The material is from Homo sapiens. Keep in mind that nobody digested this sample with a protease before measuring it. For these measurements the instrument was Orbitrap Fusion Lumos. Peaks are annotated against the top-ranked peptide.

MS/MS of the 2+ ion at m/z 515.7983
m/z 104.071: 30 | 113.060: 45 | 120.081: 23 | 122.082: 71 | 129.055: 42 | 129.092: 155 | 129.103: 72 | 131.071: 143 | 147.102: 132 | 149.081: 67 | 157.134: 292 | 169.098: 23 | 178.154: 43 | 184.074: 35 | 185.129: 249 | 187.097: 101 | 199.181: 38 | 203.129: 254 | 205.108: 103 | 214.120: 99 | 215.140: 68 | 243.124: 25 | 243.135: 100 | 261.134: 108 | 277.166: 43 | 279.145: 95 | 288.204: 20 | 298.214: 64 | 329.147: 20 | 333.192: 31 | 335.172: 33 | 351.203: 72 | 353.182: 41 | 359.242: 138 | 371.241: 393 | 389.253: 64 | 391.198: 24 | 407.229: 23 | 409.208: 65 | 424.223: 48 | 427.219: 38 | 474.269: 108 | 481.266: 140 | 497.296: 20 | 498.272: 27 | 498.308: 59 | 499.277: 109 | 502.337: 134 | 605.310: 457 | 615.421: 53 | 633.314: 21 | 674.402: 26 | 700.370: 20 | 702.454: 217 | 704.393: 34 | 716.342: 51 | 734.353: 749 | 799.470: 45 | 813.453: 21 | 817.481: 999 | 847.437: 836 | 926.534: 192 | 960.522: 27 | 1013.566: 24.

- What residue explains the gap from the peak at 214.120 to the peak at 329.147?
  The gap is 115.027, which matches aspartate (D), residue mass 115.027.

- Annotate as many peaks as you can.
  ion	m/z
y2+	288.204
y3+	389.253
y4+	502.337
y5+	615.421
y6+	702.454
y7+	817.481
b2+	214.120
b3+	329.147
y3-H2O+	371.241
y7-H2O+	799.470

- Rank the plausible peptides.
  NVDSLITRL (prob. 99%)

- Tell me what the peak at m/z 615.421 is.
  Peak at m/z 615.421, assigned y5+: the last 5 residues (LITRL), charge 1+.

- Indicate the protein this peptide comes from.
  Serine/threonine-protein phosphatase PP1-beta catalytic subunit (PPP1CB, P62140), residues 7 to 15.